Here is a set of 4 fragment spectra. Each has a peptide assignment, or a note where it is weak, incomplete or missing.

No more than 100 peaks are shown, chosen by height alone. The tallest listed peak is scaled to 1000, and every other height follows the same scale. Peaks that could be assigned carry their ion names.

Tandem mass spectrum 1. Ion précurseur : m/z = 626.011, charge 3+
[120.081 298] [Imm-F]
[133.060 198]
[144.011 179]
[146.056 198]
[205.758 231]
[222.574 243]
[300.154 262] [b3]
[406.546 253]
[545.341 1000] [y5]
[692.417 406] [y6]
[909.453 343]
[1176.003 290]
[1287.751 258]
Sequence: LADALLSGNLDTFASVLR 60%; else none of these 40%

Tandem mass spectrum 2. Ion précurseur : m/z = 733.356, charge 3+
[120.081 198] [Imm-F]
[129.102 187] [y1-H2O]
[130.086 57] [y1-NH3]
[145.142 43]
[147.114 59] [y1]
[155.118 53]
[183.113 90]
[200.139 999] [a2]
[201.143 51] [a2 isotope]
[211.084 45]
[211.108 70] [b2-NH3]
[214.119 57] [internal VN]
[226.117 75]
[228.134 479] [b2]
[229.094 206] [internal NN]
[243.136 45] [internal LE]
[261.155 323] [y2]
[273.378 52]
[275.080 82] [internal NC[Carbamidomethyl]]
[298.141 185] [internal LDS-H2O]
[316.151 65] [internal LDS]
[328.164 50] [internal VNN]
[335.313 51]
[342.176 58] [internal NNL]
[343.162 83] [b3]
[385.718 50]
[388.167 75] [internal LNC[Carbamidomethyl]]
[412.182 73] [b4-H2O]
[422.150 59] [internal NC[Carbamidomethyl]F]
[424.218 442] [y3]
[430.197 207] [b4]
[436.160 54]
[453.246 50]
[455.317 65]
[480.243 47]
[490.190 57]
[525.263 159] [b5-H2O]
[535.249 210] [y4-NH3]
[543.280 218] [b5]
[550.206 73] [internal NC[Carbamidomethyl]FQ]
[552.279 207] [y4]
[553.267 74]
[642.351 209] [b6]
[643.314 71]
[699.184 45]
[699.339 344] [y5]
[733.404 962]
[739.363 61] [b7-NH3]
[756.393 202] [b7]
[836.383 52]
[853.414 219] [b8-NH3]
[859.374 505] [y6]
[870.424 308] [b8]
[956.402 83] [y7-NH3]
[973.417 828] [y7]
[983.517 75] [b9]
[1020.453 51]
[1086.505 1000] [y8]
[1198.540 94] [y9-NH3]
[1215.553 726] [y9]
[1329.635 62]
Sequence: NLDSLVNNLELNC[Carbamidomethyl]FQYNK 99%

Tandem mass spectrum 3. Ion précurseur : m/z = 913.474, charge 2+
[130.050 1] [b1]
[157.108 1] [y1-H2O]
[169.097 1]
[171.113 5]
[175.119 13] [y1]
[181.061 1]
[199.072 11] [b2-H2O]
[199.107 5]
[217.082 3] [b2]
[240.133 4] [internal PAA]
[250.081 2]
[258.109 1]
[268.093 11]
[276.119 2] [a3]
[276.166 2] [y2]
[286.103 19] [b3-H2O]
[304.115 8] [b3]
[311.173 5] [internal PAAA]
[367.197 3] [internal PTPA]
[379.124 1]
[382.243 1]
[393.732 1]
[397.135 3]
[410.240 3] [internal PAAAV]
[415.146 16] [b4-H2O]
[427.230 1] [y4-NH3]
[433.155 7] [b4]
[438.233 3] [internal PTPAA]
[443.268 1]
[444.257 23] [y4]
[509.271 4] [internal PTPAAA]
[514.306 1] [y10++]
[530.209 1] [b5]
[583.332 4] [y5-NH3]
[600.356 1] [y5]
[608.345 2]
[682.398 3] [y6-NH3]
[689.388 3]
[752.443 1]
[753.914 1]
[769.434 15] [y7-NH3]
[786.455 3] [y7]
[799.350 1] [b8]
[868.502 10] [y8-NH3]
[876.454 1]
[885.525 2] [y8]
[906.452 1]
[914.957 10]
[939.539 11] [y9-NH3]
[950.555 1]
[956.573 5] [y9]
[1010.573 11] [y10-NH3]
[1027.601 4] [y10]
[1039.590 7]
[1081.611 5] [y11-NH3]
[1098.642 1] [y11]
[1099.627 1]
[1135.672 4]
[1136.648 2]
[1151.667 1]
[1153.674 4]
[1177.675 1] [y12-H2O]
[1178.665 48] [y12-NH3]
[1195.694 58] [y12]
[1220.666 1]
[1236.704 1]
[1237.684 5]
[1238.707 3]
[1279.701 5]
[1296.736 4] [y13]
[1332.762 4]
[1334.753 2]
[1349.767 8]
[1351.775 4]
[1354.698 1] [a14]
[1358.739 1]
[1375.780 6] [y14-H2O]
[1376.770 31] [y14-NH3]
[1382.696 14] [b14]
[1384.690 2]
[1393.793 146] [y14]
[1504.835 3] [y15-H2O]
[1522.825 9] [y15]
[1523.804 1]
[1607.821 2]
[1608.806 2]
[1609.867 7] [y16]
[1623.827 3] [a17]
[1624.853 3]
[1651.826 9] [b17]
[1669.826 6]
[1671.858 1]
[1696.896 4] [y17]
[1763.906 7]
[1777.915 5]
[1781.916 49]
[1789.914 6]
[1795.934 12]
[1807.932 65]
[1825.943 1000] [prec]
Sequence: [Acetyl]-SSSEPTPAAAVSVRPATR 60%; else none of these 40%

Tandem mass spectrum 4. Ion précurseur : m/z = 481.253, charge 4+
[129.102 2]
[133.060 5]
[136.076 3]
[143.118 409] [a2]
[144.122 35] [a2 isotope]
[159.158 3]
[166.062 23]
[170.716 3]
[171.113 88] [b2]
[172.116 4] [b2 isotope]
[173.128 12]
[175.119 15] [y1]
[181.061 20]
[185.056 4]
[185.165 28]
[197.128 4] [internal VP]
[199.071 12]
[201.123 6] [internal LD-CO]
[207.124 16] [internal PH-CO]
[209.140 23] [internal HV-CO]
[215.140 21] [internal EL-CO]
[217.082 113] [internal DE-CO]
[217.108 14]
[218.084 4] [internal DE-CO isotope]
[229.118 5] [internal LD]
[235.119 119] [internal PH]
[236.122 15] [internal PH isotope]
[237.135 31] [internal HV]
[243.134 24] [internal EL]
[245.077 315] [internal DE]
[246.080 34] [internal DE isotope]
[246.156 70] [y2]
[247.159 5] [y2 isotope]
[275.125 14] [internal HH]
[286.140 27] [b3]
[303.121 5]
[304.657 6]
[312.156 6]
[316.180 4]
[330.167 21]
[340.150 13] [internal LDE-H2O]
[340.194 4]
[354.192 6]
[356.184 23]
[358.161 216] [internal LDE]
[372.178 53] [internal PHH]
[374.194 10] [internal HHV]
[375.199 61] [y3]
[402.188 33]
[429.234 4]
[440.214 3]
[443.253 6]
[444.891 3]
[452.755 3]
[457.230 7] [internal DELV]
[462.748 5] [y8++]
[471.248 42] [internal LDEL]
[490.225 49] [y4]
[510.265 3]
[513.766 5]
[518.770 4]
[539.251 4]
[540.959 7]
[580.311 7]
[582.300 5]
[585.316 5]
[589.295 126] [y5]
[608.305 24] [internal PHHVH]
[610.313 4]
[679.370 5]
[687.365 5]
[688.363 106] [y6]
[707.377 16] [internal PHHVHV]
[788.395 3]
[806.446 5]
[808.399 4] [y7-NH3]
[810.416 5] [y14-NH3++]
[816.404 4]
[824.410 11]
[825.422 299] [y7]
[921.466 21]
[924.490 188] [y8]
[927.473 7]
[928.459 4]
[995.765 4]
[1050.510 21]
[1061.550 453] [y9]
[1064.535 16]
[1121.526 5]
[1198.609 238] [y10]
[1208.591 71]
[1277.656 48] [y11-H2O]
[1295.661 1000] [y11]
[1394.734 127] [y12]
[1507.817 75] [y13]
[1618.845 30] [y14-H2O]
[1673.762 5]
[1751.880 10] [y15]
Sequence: GLDELVPHHVHVVDEAR 99%

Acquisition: The study covers Spodoptera frugiperda and Trichoplusia ni. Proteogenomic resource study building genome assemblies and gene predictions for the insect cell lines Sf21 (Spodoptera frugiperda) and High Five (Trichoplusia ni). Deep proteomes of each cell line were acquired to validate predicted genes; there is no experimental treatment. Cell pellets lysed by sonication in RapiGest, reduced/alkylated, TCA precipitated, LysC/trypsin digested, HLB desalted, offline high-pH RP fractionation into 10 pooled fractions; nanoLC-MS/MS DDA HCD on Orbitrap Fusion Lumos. The protein sample was treated with trypsin for digestion. Note that fragments of known charge are reported as if singly charged.